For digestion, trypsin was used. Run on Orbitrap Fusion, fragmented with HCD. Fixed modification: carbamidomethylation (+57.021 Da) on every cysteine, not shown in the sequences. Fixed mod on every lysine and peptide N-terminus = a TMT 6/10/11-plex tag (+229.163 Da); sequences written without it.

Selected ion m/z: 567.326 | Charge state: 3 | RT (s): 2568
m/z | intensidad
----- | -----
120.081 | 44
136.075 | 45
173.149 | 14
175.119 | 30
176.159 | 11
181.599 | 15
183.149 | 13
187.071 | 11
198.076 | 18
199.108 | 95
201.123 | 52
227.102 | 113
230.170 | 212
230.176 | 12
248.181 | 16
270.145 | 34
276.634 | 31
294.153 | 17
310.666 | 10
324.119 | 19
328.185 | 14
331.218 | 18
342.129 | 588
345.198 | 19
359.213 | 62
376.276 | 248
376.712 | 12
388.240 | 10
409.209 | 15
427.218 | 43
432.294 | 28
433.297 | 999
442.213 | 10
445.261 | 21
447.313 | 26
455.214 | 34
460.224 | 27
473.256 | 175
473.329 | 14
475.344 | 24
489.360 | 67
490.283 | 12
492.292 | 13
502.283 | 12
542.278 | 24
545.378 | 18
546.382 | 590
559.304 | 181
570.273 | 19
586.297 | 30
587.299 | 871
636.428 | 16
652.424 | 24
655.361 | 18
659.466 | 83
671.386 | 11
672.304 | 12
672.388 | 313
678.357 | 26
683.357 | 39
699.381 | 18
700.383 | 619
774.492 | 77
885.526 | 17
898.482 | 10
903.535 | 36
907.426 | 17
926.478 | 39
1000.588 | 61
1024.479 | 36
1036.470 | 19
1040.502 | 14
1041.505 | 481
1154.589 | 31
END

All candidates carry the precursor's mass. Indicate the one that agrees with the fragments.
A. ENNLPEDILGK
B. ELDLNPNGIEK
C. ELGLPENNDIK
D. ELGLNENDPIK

Choice A (ENNLPEDILGK).

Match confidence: firm, 99%
Marked peaks:
m/z 433.297: y(2)
m/z 587.299: b(3)
m/z 700.383: b(4)
m/z 546.382: y(3)
m/z 342.129: internal PED
m/z 1041.505: b(7)
m/z 672.388: a(4)
m/z 376.276: y(1)
m/z 230.170: cleaved tag
m/z 559.304: a(3)
m/z 473.256: b(2)
m/z 227.102: internal PE
m/z 199.108: internal PE-CO
m/z 659.466: y(4)
m/z 774.492: y(5)
m/z 359.213: b(1)
m/z 1000.588: y(7)
m/z 926.478: b(6)
m/z 683.357: b(4)-NH3
m/z 903.535: y(6)
m/z 1024.479: b(7)-NH3
m/z 455.214: internal LPED
m/z 1154.589: b(8)
m/z 445.261: a(2)
m/z 324.119: internal PED-H2O
m/z 570.273: b(3)-NH3
m/z 331.218: a(1)
m/z 885.526: y(6)-H2O
m/z 671.386: y(10) 2+
m/z 898.482: a(6)